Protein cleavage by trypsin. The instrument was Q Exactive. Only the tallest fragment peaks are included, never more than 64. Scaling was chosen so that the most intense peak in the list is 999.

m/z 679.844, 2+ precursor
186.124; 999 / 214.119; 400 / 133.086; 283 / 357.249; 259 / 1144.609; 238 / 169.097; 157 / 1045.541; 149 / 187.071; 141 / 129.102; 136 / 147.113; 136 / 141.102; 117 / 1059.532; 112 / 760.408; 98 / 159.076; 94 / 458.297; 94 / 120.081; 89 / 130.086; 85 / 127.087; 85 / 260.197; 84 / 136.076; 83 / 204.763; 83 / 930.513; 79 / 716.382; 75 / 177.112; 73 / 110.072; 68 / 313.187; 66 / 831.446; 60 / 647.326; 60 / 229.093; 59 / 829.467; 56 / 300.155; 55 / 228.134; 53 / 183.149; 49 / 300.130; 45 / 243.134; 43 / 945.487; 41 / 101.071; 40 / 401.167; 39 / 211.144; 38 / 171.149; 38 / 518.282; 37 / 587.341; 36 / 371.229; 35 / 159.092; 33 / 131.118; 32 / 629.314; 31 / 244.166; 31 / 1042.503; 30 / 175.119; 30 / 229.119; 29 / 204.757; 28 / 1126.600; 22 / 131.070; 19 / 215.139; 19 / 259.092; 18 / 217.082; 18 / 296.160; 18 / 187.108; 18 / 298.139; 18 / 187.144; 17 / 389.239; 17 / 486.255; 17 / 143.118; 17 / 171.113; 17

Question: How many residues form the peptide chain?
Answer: Its length is 12 residues.

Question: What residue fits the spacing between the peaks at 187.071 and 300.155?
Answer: The step is 113.084; leucine or isoleucine (L/I) has residue mass 113.084 and matches it.

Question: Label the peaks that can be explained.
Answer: 147.113 y1; 260.197 y2; 389.239 y3; 518.282 y4; 647.326 y5; 760.408 y6; 831.446 y7; 945.487 y8; 1059.532 y9; 187.071 b2; 300.155 b3; 129.102 y1-H2O; 130.086 y1-NH3; 371.229 y3-H2O; 629.314 y5-H2O; 1042.503 y9-NH3; 159.076 a2; 300.130 int. NNA

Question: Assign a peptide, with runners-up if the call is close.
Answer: DAINNAIEEEIK
Confidence in the match: 0.99

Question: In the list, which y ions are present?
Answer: y1, y2, y3, y4, y5, y6, y7, y8 and y9.